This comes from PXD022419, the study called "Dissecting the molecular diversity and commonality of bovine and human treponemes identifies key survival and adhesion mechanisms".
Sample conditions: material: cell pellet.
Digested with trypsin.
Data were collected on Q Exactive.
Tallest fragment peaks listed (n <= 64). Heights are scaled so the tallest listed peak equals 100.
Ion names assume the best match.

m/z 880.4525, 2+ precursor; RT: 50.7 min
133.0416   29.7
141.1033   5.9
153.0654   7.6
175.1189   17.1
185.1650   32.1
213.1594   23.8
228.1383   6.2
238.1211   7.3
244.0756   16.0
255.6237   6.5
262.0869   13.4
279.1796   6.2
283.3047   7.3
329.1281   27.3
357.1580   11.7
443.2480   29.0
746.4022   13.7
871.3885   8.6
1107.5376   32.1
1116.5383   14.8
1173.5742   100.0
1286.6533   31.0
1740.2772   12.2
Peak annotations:
* 175.1189 = y1
* 746.4022 = y6
* 1116.5383 = y10
* 1173.5742 = y11
* 1286.6533 = y12
* 213.1594 = b2
* 185.1650 = a2
* 244.0756 = internal C[+57.0215]T-18
* 262.0869 = internal C[+57.0215]T
* 133.0416 = imm C(cam)
Call: IVC[+57.0215]TIGPASDSEEILR
Confidence in the match: 90%
Molecular formula: C74H126N20O27S | Error: +4.7 ppm | Intensity explained: 63% | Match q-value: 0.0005 | Protein match: Pyruvate kinase (HMPREF9195_00293, A0AA87NN21) | Precursor neutral mass: 1758.890 Da | Order not shown by the fragments: I1-V2, C3-T4, P7-D10, S11-L15